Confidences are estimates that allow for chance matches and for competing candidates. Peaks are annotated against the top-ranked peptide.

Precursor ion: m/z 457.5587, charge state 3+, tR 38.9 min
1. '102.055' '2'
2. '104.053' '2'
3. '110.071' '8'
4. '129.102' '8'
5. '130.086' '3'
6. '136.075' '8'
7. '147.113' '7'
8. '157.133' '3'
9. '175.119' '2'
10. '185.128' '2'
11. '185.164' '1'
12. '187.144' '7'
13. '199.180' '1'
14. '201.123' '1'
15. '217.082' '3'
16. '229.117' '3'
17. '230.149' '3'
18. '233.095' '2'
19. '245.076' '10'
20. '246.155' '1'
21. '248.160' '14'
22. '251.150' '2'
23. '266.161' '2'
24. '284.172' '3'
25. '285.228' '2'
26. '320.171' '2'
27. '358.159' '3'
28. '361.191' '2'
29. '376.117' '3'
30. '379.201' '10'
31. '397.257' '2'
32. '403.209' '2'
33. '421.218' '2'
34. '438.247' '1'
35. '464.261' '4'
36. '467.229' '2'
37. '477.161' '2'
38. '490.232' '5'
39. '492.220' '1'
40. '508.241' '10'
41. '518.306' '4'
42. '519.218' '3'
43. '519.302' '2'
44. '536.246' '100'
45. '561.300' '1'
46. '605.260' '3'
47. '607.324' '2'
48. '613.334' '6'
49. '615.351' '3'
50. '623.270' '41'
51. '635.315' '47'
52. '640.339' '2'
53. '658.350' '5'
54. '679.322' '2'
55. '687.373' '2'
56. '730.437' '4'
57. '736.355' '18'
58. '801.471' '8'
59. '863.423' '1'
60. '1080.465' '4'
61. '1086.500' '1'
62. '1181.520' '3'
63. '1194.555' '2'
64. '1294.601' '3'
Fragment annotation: y1 at 147.113 | y2 at 248.160 | y3 at 379.201 | y4 at 508.241 | y5 at 623.270 | y6 at 736.355 | b2 at 320.171 | b3 at 421.218 | b4 at 536.246 | b5 at 635.315 | b7 at 863.423 | y1-H2O at 129.102 | y1-NH3 at 130.086 | y2-H2O at 230.149 | y3-H2O at 361.191 | y4-H2O at 490.232 | y5-H2O at 605.260 | b3-H2O at 403.209 | b4-NH3 at 519.218 | a5 at 607.324 | internal ID-CO at 201.123 | internal TD at 217.082 | internal ID at 229.117 | internal MT at 233.095 | internal DE at 245.076 | internal IDE at 358.159 | internal DEM at 376.117 | internal DEMT at 477.161 | E immonium at 102.055 | M immonium at 104.053 | Y immonium at 136.075
Possible identities:
1. RYTDVIDEMTK (confident)
Mass error: -0.4 ppm
Source protein: 1,3-beta-glucanosyltransferase (SMACR_05105, A0A8S8ZMX4)
Species: Sordaria macrospora
Precursor neutral mass: 1369.654 Da

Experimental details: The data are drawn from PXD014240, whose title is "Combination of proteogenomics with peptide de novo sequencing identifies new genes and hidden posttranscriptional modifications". The sample originates from Sordaria macrospora. Sample conditions: strain: R19027 (wild type); genotype: wild type; genome: PRJNA391581; material: mycelium; time: 7 days; medium: BMM liquid medium; method: trypsin digestion, pH 8. Proteins were subjected to digestion with trypsin.